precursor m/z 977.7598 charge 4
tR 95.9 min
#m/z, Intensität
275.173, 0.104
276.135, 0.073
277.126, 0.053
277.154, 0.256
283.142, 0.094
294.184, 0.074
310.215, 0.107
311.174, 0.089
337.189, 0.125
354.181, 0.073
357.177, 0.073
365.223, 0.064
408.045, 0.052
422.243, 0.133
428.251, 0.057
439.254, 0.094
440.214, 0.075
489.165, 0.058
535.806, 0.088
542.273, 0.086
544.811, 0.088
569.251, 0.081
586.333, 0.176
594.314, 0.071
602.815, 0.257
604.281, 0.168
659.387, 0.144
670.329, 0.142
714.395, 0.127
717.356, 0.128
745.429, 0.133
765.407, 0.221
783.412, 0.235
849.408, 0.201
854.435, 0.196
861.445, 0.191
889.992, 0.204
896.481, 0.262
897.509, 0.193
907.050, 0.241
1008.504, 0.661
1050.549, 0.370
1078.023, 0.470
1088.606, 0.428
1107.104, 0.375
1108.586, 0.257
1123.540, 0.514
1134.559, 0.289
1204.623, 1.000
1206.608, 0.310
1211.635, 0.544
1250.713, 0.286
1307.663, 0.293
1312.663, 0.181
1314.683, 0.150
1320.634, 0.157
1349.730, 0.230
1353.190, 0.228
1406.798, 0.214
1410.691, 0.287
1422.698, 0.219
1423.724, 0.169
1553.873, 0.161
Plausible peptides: {"YLSFEAEEKLAEWVLIQREQQLPVNEETLFQK": "probable"}
Modified residues: none | Theoretical neutral mass: 3907.0044 Da | Error: +1.5 ppm | Protein: Pogo transposable element with ZNF domain (Pogz, Q8BZH4) | Residues: 1018-1049 | Observed mass: 3907.010 Da | Order taken from the database: Y1-L2, S3-L10, A11-E12, W13-V14, I16-L22, P23-V24, N25-E26, E27-L29, Q31-K32
Assigned peaks:
y2: 275.173
b2: 277.154
internal PVN: 311.174
y3: 422.243
internal PVNE: 440.214
internal QREQ: 542.273
y10^2+: 602.815
y6: 765.407
y8: 1008.504
y17^2+: 1050.549
y18^2+: 1107.104
y10: 1204.623
y22^2+: 1349.730
b12: 1410.691
Probable second peptide in the scan: IPVIENLGATLDQFDAIDFSDNEIRK, 3+, precursor 978.50. Ions: b3 310.215, y5 659.387, y7 861.445, y9 1123.540, y11 1307.663, y12 1422.698

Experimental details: The material is from Mus musculus. Sample conditions: material: nuclear extract; extract: GFP-trap immunoprecipitate. Digestion was done with trypsin. Precursors were fragmented using HCD; instrument: Q Exactive HF-X.